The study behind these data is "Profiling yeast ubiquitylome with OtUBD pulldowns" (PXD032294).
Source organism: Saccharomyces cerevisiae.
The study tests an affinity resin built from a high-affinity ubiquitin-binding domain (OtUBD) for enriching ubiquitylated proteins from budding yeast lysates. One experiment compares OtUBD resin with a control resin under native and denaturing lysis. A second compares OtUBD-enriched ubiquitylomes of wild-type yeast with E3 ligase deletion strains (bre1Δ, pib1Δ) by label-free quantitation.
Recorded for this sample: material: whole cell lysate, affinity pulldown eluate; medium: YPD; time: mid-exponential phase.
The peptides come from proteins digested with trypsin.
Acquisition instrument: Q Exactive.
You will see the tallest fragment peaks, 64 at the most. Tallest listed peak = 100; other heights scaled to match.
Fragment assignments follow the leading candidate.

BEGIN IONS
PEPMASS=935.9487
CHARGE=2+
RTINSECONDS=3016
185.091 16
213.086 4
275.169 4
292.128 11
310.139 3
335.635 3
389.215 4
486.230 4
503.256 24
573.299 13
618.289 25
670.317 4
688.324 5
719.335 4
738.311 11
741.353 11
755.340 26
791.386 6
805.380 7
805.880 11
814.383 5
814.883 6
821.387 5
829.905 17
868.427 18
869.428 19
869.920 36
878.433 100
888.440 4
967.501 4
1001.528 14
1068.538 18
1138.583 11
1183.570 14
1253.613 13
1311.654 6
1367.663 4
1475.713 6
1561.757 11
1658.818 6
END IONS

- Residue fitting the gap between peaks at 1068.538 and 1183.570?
  The step is 115.032; aspartate (D) has residue mass 115.027 and matches it.

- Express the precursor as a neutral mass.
  The neutral mass is 1869.883 Da, from (m/z − 1.00728) × 2.

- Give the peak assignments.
  275.169 (y2 +QK), 389.215 (y3 +N), 503.256 (y4 +N), 618.289 (y5 +D), 755.340 (y6 +H), 868.427 (y7 +L), 967.501 (y8 +V), 1068.538 (y9 +T), 1183.570 (y10 +D), 1311.654 (y11 +K), 1561.757 (y13 +SY), 1658.818 (y14 +P), 829.905 (y14++), 878.433 (y15++ +P), 213.086 (b2 +DP), 310.139 (b3 +P), 688.324 (b6 +SYK), 1253.613 (b11), 486.230 (y4-NH3), 738.311 (y6-NH3), 821.387 (y14-NH3++), 869.428 (y15-H2O++), 869.920 (y15-NH3++), 292.128 (b3-H2O), 670.317 (b6-H2O), 185.091 (a2), 573.299 (PPSYK internal)

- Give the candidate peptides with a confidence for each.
  DPPSYKDTVLHDNNQK
Certainty: confident
Other candidates: n/a